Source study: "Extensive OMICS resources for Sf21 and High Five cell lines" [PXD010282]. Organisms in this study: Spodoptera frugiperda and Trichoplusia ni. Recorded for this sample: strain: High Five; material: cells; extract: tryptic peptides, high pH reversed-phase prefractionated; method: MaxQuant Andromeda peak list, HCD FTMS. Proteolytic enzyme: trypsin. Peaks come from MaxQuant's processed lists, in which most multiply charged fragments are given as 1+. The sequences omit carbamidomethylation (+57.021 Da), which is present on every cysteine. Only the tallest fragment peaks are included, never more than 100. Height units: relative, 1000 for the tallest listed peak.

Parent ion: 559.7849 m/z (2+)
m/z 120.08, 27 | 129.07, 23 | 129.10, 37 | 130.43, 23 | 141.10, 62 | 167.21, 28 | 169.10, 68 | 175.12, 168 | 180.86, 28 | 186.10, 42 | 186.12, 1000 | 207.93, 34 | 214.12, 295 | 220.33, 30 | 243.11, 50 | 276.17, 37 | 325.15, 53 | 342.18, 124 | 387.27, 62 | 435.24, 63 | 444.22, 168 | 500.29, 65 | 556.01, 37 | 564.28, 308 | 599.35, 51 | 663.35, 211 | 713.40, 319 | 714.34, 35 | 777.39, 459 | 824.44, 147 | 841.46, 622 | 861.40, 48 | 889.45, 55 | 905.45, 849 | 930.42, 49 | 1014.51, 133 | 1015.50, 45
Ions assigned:
y1 +R	175.12
y3 +M[Oxidation]I	435.24
y4 +E	564.28
y5 +V	663.35
y6 +N	777.39
y7 +Q	905.45
b2 +NV	214.12
b3 +Q	342.18
y4-CH4SO	500.29
y5-CH4SO	599.35
y6-CH4SO	713.40
y7-CH4SO	841.46
y7-H2O^2	444.22
b3-NH3	325.15
a2	186.12
internal QN	243.11
Candidates, best first:
1) NVQNVEM[Oxidation]IR [99%]
PTMs: oxidation on M7
Molecular formula: C45H79N15O16S
Theoretical neutral mass: 1117.5550 Da
Explained intensity: 82%
Backbone bonds with an ion: 6 of 8
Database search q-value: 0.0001
Protein: EKC/KEOPS complex subunit TPRKB-like (LOC113508099, A0A7E5X2H7)
Taxon: Trichoplusia ni
Neutral mass: 1117.555 Da